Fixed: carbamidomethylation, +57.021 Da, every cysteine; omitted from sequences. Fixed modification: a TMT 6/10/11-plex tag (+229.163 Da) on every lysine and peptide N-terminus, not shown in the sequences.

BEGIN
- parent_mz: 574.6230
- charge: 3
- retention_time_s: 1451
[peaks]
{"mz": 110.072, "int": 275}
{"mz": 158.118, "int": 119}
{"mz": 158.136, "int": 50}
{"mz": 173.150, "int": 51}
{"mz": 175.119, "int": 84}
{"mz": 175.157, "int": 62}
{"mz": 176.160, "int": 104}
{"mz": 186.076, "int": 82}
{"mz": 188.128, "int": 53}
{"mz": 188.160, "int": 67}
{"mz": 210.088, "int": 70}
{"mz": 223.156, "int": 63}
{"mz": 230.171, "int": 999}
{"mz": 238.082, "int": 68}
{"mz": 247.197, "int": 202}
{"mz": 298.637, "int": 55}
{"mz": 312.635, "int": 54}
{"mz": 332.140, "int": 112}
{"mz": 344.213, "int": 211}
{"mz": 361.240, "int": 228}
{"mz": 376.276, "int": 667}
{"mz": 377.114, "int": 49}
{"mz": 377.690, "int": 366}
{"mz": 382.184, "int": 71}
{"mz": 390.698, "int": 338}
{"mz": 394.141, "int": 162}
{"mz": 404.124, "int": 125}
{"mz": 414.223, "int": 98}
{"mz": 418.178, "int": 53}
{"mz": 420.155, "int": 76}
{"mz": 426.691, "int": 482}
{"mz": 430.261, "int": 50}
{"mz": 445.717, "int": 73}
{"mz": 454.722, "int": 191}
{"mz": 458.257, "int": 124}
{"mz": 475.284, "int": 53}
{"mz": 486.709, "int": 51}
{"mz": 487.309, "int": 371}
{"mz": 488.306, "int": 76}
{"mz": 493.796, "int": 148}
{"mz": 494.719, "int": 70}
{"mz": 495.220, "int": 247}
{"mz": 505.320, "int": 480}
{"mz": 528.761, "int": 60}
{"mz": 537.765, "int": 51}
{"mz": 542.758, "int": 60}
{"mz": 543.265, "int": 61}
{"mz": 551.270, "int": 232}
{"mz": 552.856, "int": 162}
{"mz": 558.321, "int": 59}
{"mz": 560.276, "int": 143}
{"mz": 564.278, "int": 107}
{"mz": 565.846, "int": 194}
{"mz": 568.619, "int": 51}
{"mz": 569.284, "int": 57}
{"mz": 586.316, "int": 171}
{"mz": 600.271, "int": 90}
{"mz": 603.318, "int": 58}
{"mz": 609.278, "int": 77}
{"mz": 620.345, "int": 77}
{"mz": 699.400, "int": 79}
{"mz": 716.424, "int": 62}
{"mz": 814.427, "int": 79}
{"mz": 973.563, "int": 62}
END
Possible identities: no peptide assigned
Measured neutral mass: 1720.847 Da

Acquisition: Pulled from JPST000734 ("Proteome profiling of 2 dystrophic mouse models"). Sample source (organism): Mus musculus. Sample details: strain: C57BL/6 background; material: tibialis anterior muscle; health: mixed: healthy and Duchenne muscular dystrophy models; time: 80 weeks of age; multiplexed genotypes: wild type, mdx, mdx52 (3 mice each); fraction: IEF fraction 54. Protein cleavage by trypsin. Instrument: Q Exactive; fragmentation: HCD.